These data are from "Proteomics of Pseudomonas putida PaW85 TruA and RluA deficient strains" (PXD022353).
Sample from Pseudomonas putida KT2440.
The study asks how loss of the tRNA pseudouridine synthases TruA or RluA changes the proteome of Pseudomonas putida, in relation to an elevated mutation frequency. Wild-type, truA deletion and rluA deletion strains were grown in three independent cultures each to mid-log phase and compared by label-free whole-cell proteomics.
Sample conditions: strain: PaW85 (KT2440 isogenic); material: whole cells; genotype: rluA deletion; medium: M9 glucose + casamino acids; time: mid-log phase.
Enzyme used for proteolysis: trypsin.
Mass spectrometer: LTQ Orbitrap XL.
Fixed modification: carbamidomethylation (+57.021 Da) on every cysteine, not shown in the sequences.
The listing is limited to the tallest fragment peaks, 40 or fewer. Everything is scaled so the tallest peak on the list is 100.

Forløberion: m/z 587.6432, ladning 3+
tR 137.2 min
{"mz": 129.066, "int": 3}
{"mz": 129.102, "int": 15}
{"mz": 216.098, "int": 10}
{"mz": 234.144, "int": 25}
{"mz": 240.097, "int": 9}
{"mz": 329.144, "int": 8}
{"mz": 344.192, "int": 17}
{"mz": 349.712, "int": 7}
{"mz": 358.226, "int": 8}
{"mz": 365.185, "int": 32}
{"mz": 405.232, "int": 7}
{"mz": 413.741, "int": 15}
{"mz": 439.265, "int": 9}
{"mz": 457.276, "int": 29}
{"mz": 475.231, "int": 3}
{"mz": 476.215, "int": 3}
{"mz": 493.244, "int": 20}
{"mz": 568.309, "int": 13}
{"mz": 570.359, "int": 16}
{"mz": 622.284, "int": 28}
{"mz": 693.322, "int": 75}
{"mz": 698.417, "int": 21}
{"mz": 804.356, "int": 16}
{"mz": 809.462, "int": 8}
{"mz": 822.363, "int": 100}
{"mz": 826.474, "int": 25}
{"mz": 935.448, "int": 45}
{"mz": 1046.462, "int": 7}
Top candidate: TNKIIQQLEAEQMSK
Certainty: 50%
Other contenders: TNKIIQQIEAEQMSK 50%
Peak annotations (first sequence): y1-H2O at 129.10 | b2 at 216.10 | y2 at 234.14 | AEQ internal at 329.14 | b3 at 344.19 | b6^2 at 349.71 | y3 at 365.19 | b7-NH3^2 at 405.23 | b7^2 at 413.74 | b4-H2O at 439.27 | b4 at 457.28 | y4-H2O at 475.23 | y4-NH3 at 476.22 | y4 at 493.24 | b5 at 570.36 | y5 at 622.28 | y6 at 693.32 | b6 at 698.42 | y7-H2O at 804.36 | y7 at 822.36 | b7 at 826.47 | y8 at 935.45